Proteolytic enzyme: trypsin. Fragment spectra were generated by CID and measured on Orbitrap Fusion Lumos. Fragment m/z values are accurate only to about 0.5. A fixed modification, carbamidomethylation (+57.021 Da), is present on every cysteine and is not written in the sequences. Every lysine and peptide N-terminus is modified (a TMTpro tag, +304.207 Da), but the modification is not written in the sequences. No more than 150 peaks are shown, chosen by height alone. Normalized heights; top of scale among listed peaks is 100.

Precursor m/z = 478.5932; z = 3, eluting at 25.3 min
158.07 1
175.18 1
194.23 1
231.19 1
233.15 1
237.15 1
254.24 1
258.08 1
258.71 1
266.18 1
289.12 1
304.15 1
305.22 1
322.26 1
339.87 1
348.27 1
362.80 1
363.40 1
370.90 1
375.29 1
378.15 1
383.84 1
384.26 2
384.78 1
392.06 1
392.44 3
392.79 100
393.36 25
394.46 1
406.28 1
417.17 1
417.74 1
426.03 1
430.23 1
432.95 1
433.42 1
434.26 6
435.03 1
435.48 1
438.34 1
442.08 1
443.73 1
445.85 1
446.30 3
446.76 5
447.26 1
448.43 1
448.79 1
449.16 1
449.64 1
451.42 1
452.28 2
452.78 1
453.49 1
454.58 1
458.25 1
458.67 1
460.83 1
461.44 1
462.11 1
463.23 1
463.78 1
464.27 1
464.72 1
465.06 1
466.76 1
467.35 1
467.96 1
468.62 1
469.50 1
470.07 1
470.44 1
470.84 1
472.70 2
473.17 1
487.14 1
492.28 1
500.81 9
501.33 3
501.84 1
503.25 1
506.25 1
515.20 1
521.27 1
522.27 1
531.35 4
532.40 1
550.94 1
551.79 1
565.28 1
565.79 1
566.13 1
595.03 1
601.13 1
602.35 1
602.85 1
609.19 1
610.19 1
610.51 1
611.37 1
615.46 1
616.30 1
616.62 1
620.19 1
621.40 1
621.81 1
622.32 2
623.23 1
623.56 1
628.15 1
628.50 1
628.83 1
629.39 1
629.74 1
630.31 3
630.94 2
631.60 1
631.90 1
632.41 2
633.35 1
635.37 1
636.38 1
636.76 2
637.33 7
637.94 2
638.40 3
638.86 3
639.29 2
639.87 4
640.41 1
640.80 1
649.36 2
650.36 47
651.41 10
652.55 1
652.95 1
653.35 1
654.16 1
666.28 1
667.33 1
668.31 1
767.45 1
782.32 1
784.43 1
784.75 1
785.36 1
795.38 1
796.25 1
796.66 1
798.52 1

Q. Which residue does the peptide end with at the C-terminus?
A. Arginine, i.e. R.

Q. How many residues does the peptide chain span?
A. Its length is 10 residues.

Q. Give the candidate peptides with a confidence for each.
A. ESEPRPTSAR
Certainty: confident, 98%

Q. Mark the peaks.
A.
531.35  y5
392.79  y7^2
650.36  b3
630.31  b9^2
622.32  a3
500.81  y9^2 or b6^2
472.70  prec-H2O^3
532.40  y5 isotope
651.41  b3 isotope

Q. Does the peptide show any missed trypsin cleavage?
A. The peptide contains none.

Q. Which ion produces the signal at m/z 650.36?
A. m/z 650.36: b3, the first 3 residues (ESE), charge 1+.

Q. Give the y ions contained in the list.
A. y5 and y7.

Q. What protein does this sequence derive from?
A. Enoyl-CoA hydratase domain-containing protein 3, mitochondrial (ECHDC3, Q96DC8), residues 42 to 51.